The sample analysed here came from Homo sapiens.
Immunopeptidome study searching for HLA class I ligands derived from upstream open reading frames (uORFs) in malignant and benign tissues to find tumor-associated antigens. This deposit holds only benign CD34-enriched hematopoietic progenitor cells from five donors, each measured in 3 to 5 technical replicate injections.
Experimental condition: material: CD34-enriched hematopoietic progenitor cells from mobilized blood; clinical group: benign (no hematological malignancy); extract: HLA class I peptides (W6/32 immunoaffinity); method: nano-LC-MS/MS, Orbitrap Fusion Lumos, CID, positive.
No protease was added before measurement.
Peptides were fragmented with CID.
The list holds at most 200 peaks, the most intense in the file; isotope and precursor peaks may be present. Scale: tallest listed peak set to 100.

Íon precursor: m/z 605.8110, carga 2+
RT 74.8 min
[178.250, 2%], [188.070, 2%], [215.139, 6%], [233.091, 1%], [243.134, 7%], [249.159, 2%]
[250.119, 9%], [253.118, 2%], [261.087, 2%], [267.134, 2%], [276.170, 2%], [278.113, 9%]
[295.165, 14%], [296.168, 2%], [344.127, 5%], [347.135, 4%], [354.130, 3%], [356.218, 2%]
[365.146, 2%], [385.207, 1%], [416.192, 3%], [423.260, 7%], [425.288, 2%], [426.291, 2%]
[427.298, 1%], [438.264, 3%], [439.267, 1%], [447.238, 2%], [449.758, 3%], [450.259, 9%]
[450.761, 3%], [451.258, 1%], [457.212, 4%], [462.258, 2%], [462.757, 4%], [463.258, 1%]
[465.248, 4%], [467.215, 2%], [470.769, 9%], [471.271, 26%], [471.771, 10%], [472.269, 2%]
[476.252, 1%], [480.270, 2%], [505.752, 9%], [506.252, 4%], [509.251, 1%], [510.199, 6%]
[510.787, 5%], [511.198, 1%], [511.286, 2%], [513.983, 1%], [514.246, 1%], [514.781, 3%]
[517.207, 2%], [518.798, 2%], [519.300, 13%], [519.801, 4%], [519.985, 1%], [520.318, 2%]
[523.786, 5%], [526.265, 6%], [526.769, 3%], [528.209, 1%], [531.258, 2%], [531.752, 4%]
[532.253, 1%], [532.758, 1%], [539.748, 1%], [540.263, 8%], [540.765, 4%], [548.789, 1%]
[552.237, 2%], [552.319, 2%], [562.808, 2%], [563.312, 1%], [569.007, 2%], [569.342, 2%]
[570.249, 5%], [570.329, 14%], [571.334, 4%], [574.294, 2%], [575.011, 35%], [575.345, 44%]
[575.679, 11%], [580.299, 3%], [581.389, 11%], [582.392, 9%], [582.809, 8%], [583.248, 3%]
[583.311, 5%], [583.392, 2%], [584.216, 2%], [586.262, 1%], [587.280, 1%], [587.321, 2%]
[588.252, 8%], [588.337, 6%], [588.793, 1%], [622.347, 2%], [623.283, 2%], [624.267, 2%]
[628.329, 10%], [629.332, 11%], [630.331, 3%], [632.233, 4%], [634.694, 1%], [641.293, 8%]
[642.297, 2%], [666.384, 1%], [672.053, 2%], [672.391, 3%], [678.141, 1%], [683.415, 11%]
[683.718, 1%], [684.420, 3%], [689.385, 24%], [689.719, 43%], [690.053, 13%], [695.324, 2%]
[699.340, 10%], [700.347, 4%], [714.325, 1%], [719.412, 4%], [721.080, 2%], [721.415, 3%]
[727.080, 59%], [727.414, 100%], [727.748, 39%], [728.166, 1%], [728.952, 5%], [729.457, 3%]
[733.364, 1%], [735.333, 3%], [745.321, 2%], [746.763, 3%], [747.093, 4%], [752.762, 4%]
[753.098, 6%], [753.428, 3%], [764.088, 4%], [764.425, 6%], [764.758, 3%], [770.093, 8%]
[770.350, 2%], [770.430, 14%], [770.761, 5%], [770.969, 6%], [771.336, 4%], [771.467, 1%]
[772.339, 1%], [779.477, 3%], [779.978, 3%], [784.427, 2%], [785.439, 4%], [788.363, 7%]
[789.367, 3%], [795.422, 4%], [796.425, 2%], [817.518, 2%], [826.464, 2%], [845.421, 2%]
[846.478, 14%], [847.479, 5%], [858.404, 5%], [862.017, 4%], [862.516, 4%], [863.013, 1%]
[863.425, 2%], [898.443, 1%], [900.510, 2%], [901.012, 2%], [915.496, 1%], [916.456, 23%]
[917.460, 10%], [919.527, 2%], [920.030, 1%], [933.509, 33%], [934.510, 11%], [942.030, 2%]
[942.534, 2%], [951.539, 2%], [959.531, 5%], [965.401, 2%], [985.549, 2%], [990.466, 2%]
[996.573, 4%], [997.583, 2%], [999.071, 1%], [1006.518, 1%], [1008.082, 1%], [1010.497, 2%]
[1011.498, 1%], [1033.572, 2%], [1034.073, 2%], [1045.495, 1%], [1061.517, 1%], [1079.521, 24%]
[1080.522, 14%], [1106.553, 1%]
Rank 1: NYSYIFKYI (0.99)
PTMs: none
Chemical formula: C61H83N11O15
Matched intensity: 25%
Backbone bonds with an ion: 8 of 8
Source protein: Ras-related protein Rab-14 (RAB14, P61106)
Residues: 7-15
Species: Homo sapiens
Fragment annotation:
250.119  a2
261.087  b2-NH3
278.113  b2
295.165  y2
296.168  y2 isotope
347.135  b3-H2O
365.146  b3
423.260  y3
510.199  b4-H2O
511.198  b4-H2O isotope
528.209  b4
531.258  b8-H2O^2+
531.752  b8-NH3^2+
532.253  b8-NH3^2+ isotope
532.758  b8-NH3^2+ 2nd isotope
540.263  b8^2+
540.765  b8^2+ isotope
548.789  y8^2+
552.319  y4-H2O
570.329  y4
571.334  y4 isotope
623.283  b5-H2O
624.267  b5-NH3
641.293  b5
642.297  b5 isotope
666.384  y5-NH3
683.415  y5
684.420  y5 isotope
770.350  b6-H2O
771.336  b6-NH3
772.339  b6-NH3 isotope
788.363  b6
789.367  b6 isotope
846.478  y6
847.479  y6 isotope
898.443  b7-H2O
915.496  y7-H2O
916.456  b7
917.460  b7 isotope
933.509  y7
934.510  y7 isotope
1061.517  b8-H2O
1079.521  b8
1080.522  b8 isotope